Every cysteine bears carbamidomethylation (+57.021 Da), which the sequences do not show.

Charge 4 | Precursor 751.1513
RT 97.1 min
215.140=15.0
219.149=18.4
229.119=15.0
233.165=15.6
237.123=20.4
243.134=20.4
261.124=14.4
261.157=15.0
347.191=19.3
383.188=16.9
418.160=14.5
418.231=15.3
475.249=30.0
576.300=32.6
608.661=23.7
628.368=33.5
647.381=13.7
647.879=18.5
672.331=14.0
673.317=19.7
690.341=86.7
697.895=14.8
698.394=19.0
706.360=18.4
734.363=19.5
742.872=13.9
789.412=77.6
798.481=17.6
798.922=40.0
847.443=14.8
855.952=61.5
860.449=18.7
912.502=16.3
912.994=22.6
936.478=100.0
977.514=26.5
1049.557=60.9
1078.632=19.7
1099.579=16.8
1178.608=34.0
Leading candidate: ILKGEKPGAIASQTSDNLELFVNTGAAEK
Chance of being right: 90%
Close rivals: none found
Theoretical neutral mass: 3000.5768 Da | Precursor mass error: -0.2 ppm | Intensity explained: 72% | Cleavages seen: 13 of 28 | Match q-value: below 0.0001 | Protein: ABC transporter, periplasmic substrate-binding protein (Rmet_1211, Q1LP29) | Residues: 277-305 | Protein's organism: Cupriavidus metallidurans | Neutral mass: 3000.576 Da | Stretches of unproven order: I1-Q13, S15-D16, A27-K29
Interpreted peaks: 347.191 -> y3; 418.231 -> y4; 475.249 -> y5; 576.300 -> y6; 690.341 -> y7; 789.412 -> y8; 936.478 -> y9; 1049.557 -> y10; 1178.608 -> y11; 647.381 -> b13++; 697.895 -> b14++; 798.922 -> b16++; 855.952 -> b17++; 912.502 -> b18++; 608.661 -> b18+++; 672.331 -> y7-H2O; 673.317 -> y7-NH3; 847.443 -> b17-NH3++; 215.140 -> int. LE-CO; 233.165 -> int. LF-CO; 243.134 -> int. LE; 261.157 -> int. LF; 647.879 -> b13++ 13C; 698.394 -> b14++ 13C

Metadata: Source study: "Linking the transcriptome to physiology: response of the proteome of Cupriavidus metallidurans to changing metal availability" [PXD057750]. Sampled organism(s): Cupriavidus metallidurans CH34. Conditions of this sample: medium: Tris-buffered mineral salt medium with sodium gluconate. Protease for the digest: trypsin. These are HCD spectra acquired on Orbitrap Exploris 480.